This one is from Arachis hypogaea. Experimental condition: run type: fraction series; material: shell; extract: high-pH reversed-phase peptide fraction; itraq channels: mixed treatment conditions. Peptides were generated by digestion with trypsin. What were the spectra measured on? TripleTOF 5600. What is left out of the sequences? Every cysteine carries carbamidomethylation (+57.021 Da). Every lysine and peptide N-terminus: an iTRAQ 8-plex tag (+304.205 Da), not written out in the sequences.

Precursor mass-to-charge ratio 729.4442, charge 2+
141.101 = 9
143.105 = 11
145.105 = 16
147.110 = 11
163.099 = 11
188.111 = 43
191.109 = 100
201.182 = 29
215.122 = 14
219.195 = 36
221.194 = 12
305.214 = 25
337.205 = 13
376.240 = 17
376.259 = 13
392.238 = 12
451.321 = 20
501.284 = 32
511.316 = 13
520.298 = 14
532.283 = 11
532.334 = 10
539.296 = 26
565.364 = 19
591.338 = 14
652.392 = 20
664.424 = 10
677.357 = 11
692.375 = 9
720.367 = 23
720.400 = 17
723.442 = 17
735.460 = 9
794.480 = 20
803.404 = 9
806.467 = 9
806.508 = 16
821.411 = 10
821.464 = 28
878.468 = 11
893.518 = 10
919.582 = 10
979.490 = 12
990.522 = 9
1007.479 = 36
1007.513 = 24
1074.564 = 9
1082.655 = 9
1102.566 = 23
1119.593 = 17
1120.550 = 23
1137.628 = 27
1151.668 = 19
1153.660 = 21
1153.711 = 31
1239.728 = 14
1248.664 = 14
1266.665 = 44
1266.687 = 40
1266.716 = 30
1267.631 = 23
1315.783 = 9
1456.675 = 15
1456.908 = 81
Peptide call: AYIAAVNK, 0.90
Elemental formula: C53[13C]14H112N16[15N]2O17 | Mass error: -8.6 ppm | Cleavages seen: 7 of 7 | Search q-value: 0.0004 | Order not shown by the fragments: none
Peak identities: 305.214 is whole tag, 451.321 is y1+, 511.316 is a2+, 565.364 is y2+, 652.392 is b3+, 664.424 is y3+, 723.442 is b4+, 735.460 is y4+, 794.480 is b5+, 806.508 is y5+, 919.582 is y6+, 1082.655 is y7+